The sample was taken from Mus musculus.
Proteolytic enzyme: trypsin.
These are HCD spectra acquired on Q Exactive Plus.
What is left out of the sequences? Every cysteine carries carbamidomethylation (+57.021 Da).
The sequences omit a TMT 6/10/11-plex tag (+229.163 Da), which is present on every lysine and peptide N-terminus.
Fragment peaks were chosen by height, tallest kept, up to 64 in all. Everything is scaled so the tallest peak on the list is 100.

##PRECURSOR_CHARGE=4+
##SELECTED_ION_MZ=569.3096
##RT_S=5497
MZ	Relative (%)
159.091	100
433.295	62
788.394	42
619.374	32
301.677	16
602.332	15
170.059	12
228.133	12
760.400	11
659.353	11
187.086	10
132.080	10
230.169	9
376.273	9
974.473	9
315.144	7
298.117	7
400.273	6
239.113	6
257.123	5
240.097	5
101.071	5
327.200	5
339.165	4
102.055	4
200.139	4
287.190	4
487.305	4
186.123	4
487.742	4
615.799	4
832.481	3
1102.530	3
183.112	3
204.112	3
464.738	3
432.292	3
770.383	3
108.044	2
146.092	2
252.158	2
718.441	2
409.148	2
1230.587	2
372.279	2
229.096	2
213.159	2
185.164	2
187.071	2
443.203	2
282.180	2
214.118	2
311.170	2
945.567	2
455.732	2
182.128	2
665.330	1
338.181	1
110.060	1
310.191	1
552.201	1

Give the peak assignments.
376.273 [y1]; 433.295 [y2]; 619.374 [y3]; 310.191 [y3^2]; 718.441 [y4]; 832.481 [y5]; 945.567 [y6]; 287.190 [b1]; 400.273 [b2]; 487.305 [b3]; 602.332 [b4]; 659.353 [b5]; 788.394 [b6]; 974.473 [b7]; 1102.530 [b8]; 1230.587 [b9]; 301.677 [y3-NH3^2]; 770.383 [b6-H2O]; 372.279 [a2]; 760.400 [a6]; 185.164 [internal VL-CO]; 186.123 [internal NV-CO]; 187.071 [internal GE]; 200.139 [internal QV-CO]; 213.159 [internal VL]; 214.118 [internal NV]; 228.133 [internal QV]; 257.123 [internal QQ]; 315.144 [internal WQ]; 327.200 [internal VLN]; 443.203 [internal WQQ]; 101.071 [imm. Q]; 102.055 [imm. E]; 159.091 [imm. W]; 230.169 [cleaved tag]

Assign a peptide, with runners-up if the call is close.
GLSDGEWQQVLNVWGK
Estimated probability: 99%

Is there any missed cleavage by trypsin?
No.

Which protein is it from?
Myoglobin (MB, P68082, Equus caballus), residues 2 to 17.

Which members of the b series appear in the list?
b1, b2, b3, b4, b5, b6, b7, b8 and b9.